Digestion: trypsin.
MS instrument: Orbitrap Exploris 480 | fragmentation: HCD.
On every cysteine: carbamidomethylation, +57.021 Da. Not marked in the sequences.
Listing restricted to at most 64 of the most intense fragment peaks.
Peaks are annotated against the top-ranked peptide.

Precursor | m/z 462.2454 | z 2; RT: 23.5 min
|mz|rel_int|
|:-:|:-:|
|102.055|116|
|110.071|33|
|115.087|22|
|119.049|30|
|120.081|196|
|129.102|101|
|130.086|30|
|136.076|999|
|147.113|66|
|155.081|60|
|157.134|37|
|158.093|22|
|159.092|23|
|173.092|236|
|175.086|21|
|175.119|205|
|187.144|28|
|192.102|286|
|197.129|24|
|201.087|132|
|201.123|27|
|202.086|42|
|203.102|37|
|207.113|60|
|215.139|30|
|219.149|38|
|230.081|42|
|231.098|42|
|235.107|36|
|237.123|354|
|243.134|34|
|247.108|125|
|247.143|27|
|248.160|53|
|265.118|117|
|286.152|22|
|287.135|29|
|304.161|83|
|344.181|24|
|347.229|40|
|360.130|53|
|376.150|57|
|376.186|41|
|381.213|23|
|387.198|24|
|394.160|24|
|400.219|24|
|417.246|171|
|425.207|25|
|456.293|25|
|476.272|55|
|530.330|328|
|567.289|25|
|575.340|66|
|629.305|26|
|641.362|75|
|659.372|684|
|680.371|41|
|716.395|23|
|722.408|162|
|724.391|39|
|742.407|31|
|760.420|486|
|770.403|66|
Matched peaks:
- y1 +R, 175.119
- y2 +E, 304.161
- y3 +I, 417.246
- y4 +L, 530.330
- y5 +Q(deam), 659.372
- y6 +T, 760.420
- b2 +YT, 265.118
- b3 +Q(deam), 394.160
- y1-NH3, 158.093
- y2-H2O, 286.152
- y2-NH3, 287.135
- y3-NH3, 400.219
- y5-H2O, 641.362
- y6-H2O, 742.407
- b2-H2O, 247.108
- b3-H2O, 376.150
- a2, 237.123
- int. TQ(deam)-CO, 203.102
- int. Q(deam)L-CO, 215.139
- int. TQ(deam), 231.098
- int. Q(deam)L, 243.134
- int. TQ(deam)L, 344.181
- immonium E, 102.055
- immonium Y, 136.076
First choice: YTQ(deam)LIER - 99%
Mods: deamidation on Q3
Mass error: +0.3 ppm
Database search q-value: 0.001
Measured neutral mass: 922.476 Da